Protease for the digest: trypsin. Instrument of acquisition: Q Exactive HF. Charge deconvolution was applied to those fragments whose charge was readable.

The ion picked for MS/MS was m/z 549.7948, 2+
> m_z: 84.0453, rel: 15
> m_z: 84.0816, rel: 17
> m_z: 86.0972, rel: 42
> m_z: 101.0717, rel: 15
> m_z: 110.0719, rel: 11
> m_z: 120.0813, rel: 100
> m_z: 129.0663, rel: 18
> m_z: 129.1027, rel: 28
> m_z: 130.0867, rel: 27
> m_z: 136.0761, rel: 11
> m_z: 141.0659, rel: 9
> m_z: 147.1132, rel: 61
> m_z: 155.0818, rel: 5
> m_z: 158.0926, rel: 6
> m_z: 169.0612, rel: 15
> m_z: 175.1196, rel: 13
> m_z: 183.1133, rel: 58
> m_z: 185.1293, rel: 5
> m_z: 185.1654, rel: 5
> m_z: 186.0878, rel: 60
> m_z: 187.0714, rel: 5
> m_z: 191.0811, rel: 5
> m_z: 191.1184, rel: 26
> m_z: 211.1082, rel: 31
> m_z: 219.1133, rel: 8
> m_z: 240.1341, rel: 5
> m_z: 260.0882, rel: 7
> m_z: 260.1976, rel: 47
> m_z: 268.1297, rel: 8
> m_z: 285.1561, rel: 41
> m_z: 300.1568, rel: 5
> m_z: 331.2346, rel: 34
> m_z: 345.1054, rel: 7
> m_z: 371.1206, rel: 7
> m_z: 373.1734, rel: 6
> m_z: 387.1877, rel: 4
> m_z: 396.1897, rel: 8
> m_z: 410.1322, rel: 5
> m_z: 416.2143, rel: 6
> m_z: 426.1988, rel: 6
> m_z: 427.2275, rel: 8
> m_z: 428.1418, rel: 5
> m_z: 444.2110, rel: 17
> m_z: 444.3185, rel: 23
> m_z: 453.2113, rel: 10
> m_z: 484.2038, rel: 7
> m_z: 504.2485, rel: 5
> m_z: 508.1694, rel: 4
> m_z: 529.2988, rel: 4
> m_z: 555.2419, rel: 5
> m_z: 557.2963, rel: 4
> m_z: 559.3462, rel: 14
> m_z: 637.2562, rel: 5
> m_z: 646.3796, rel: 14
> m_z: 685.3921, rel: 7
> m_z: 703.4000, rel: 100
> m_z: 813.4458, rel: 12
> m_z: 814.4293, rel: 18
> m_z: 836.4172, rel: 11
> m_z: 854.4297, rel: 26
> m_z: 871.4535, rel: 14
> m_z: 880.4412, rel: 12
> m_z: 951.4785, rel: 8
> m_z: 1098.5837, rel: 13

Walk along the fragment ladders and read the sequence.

The neutral mass calculated from the precursor m/z 549.7948 and charge 2+ is 1097.575 Da.

Starting from water plus a proton (19.018), the y series reads from the C-terminus:
y1 147.1132: +128.0954 = K
y2 260.1976: +113.0844 = L/I
y3 331.2346: +71.0370 = A
y4 444.3185: +113.0839 = L/I
y5 559.3462: +115.0277 = D
y6 646.3796: +87.0334 = S
y7 703.4000: +57.0204 = G
Last y ion to whole peptide (MH+): 395.18 = a stretch of undetermined residues

b ions: N-terminus first, starting mass one proton (1.007):
b? 211.1082: +210.1009 = a stretch of undetermined residues
b? 268.1297: +57.0215 = G
b? 396.1897: +128.0600 = Q
b? 453.2113: +57.0216 = G

Sequence with mass gaps: [gap 210.1009]GQGSDLALK. L stands for leucine or isoleucine, which have the same mass.

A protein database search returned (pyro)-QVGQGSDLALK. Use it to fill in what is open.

Gap 210.1009 -> (pyro)-QV (210.100)
The peptide's calculated mass is 1097.572 Da.

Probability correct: 99%
Interpreted peaks: y1 +K at 147.1132; y2 +L at 260.1976; y3 +A at 331.2346; y4 +L at 444.3185; y5 +D at 559.3462; y6 +S at 646.3796; y7 +G at 703.4000; b2 +(pyro)-QV at 211.1082; b3 +G at 268.1297; b4 +Q at 396.1897; b5 +G at 453.2113; y1-H2O at 129.1027; y1-NH3 at 130.0867; y7-H2O at 685.3921; y8-H2O at 813.4458; y8-NH3 at 814.4293; y9-NH3 at 871.4535; b7-H2O at 637.2562; a1 at 84.0453; a2 at 183.1133; a3 at 240.1341; precursor at 1098.5837; internal GQ-CO at 158.0926; internal LA at 185.1293; internal GQ at 186.0878; internal GSD at 260.0882; internal VGQ at 285.1561; internal DLA at 300.1568; internal GSDL at 373.1734; internal SDLA at 387.1877; immonium K-NH3 at 84.0816; immonium L/I at 86.0972; immonium Q at 101.0717